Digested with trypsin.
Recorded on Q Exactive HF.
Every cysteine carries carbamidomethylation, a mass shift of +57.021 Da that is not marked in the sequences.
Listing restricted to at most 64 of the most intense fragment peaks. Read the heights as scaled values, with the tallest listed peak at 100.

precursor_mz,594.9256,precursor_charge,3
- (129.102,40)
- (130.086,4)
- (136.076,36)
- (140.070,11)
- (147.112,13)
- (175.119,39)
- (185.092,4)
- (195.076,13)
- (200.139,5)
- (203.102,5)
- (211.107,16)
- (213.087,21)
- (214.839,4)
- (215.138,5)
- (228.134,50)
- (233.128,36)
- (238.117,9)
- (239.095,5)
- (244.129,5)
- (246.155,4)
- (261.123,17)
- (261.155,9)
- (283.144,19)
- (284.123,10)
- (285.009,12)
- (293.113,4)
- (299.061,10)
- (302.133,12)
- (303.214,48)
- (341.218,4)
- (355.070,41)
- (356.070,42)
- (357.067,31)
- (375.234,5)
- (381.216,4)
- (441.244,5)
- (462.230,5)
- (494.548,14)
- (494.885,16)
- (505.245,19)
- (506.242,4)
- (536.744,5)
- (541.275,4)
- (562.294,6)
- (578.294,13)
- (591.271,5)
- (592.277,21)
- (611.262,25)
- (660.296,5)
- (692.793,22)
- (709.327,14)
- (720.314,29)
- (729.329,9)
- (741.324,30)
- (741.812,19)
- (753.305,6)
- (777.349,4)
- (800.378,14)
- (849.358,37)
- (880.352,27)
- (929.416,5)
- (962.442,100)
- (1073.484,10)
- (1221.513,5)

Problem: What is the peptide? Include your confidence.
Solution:
#1 ETAPYYEEAHSPM[Oxidation]NK | 99%

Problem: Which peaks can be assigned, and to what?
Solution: 147.11 [y1+], 261.16 [y2+], 505.25 [y4+], 592.28 [y5+], 729.33 [y6+], 800.38 [y7+], 929.42 [y8+], 1221.51 [y10+], 611.26 [y10++], 692.79 [y11++], 741.32 [y12++], 494.55 [y12+++], 302.13 [b3+], 129.10 [y1-H2O+], 130.09 [y1-NH3+], 244.13 [y2-NH3+], 441.24 [y4-CH4SO+], 213.09 [b2-H2O+], 284.12 [b3-H2O+], 203.10 [a2+], 753.31 [internal PYYEEA], 136.08 [imm(Y)], 494.89 [y12+++ M+1]
Probable second peptide in the scan: VQLEEESEAR (2+), giving 175.12 [y1+], 228.13 [b2+], 246.16 [y2+], 341.22 [b3+], 462.23 [y4+], 591.27 [y5+], 720.31 [y6+], 849.36 [y7+], 962.44 [y8+]